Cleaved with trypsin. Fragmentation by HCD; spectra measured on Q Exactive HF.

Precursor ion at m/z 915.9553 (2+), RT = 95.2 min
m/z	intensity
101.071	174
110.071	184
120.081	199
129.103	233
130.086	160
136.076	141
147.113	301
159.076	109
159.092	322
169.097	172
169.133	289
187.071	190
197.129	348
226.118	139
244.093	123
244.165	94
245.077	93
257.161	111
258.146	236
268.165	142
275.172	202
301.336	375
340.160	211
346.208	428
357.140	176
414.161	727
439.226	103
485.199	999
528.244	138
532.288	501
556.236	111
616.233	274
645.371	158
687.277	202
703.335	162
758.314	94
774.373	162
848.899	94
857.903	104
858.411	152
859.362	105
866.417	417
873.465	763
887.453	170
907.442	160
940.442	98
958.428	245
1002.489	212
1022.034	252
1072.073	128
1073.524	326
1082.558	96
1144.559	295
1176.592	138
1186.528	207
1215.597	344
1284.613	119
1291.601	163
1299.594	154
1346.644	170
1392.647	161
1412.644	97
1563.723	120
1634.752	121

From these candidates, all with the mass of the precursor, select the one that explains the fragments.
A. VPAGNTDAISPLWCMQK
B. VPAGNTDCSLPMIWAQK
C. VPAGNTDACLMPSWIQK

VPAGNTDCSLPMIWAQK, labeled B. Totals of matched b and y ions: 11 for A, 19 for B and 11 for C.

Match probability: 0.90
Interpreted peaks:
873.465 → y7
532.288 → y4
346.208 → y3
866.417 → y16++
197.129 → b2
159.092 → imm(W)
147.113 → y1
169.133 → a2
958.428 → b10
258.146 → y2-NH3
129.103 → y1-H2O
340.160 → internal PAGN
1186.528 → b12
275.172 → y2
101.071 → imm(Q)
169.097 → internal PA
1291.601 → y11
1392.647 → y12
130.086 → y1-NH3
907.442 → p-NH3++
645.371 → y5
1299.594 → b13
858.411 → y16-NH3++ iso1
268.165 → b3
226.118 → internal PAG
1176.592 → y10
1634.752 → y15
1563.723 → y14
556.236 → internal PAGNTD
257.161 → y2-H2O
857.903 → y16-NH3++
439.226 → b5
758.314 → b8